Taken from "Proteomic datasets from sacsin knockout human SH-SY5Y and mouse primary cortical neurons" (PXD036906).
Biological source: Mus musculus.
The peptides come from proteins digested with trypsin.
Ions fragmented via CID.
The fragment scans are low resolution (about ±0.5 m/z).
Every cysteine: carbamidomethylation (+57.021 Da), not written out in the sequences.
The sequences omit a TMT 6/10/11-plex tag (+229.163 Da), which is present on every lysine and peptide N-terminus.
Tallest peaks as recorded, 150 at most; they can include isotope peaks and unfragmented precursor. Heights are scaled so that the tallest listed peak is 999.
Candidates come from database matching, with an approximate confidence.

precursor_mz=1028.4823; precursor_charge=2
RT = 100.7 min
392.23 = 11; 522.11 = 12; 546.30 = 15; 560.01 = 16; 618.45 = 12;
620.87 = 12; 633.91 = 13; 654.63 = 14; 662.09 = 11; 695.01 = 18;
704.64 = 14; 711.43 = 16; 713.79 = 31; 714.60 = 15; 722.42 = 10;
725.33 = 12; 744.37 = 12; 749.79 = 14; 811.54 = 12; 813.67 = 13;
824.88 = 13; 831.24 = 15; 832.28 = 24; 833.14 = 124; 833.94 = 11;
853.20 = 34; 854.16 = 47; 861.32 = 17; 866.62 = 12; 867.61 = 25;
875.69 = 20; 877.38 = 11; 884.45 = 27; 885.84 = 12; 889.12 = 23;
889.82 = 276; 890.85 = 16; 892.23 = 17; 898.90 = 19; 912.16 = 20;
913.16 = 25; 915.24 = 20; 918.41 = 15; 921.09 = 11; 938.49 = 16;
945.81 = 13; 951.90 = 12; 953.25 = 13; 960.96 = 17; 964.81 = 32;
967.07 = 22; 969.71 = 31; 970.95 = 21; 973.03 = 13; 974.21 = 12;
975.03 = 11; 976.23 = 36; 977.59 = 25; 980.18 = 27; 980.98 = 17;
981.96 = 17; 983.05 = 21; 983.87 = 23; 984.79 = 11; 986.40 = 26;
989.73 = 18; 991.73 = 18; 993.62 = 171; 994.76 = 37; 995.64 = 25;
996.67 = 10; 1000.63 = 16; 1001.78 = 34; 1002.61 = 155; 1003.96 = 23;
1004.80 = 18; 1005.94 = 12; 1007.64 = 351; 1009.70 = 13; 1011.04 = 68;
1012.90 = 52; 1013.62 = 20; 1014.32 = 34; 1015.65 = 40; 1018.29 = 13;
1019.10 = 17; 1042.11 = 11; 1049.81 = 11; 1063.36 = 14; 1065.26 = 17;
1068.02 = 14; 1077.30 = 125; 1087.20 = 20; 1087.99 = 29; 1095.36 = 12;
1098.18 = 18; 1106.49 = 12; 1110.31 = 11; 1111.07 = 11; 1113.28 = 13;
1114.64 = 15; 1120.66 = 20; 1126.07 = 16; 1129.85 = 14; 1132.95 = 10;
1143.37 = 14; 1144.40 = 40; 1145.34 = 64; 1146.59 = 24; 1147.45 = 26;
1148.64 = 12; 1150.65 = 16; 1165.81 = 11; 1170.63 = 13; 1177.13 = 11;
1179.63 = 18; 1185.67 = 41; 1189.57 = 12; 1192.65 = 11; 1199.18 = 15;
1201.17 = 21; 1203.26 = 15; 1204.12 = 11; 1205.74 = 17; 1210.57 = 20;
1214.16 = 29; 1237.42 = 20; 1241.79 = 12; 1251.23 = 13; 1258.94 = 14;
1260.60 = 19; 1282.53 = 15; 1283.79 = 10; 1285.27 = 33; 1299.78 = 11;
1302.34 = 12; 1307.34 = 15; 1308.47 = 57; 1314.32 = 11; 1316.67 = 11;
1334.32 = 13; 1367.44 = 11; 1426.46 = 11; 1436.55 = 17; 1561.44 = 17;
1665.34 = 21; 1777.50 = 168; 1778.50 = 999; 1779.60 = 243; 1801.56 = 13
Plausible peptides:
* TYDMIQYYQNDIPY, probability 0.90
Elemental formula: C92[13C]4H135N18[15N]O29S
Mass error: +0.1 ppm
Explained intensity: 5%
Backbone bonds with an ion: 3 of 13
Taxon: Mus musculus
Measured neutral mass: 2054.950 Da
Fragment ions: 853.20 (b5) | 1144.40 (b7) | 1777.50 (b12)